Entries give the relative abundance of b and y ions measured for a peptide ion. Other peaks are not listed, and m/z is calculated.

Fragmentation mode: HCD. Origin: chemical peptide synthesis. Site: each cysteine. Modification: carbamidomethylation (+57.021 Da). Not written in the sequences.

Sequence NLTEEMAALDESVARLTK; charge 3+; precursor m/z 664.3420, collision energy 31
147.1128|42 [y1]; 228.1343|39 [b2]; 566.3220|10 [y10 2+];
601.8406|9 [y11 2+]; 637.3591|30 [y12 2+]; 702.8794|25 [y13 2+];
767.4007|49 [y14 2+]; 774.4832|11 [y7]; 831.9220|40 [y15 2+];
882.4459|100 [y16 2+]; 903.5258|20 [y8]; 1018.5527|42 [y9];
1131.6368|19 [y10]; 1202.6740|16 [y11]

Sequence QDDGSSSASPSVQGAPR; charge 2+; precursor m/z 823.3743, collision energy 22
175.1190|1 [y1]; 244.0928|7 [b2]; 272.1717|26 [y2];
343.2088|3 [y3]; 359.1198|5 [b3]; 400.2303|18 [y4];
416.1412|4 [b4]; 503.1732|9 [b5]; 528.2889|24 [y5];
572.2913|1 [y12 2+]; 590.2053|5 [b6]; 615.8073|1 [y13 2+];
627.3573|4 [y6]; 644.3180|1 [y14 2+]; 677.2373|6 [b7];
701.8315|4 [y15 2+]; 714.3893|3 [y7]; 748.2744|14 [b8];
759.3450|2 [y16 2+]; 811.4421|100 [y8]; 835.3065|22 [b9];
898.4741|58 [y9]; 932.3592|1 [b10]; 969.5112|22 [y10];
1019.3912|1 [b11]; 1056.5432|18 [y11]; 1118.4596|5 [b12];
1143.5753|15 [y12]; 1230.6073|4 [y13]; 1246.5182|5 [b13];
1287.6288|4 [y14]; 1303.5397|1 [b14]; 1374.5768|7 [b15];
1402.6558|5 [y15]; 1517.6826|1 [y16]

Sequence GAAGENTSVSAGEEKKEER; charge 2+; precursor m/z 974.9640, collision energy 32
175.1190|14 [y1]; 304.1616|22 [y2]; 433.2041|15 [y3];
561.2991|14 [y4]; 689.3940|20 [y5]; 725.3626|11 [y13 2+];
782.3841|30 [y14 2+]; 818.4366|17 [y6]; 875.4161|25 [y16 2+];
910.9347|37 [y17 2+]; 1004.5007|39 [y8]; 1075.5378|36 [y9];
1162.5698|100 [y10]; 1261.6383|31 [y11]; 1348.6703|46 [y12];
1449.7180|21 [y13]; 1563.7609|15 [y14]

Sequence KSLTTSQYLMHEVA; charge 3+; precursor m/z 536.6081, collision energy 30
189.1234|7 [y2]; 430.2660|8 [b4]; 455.2249|28 [y4];
531.3137|22 [b5]; 586.2654|25 [y5]; 618.3457|13 [b6];
645.8292|19 [b11 2+]; 699.3494|29 [y6]; 710.3505|100 [b12 2+];
746.4043|44 [b7]; 759.8847|22 [b13 2+]; 862.4128|25 [y7];
909.4677|25 [b8]; 1153.5922|9 [b10]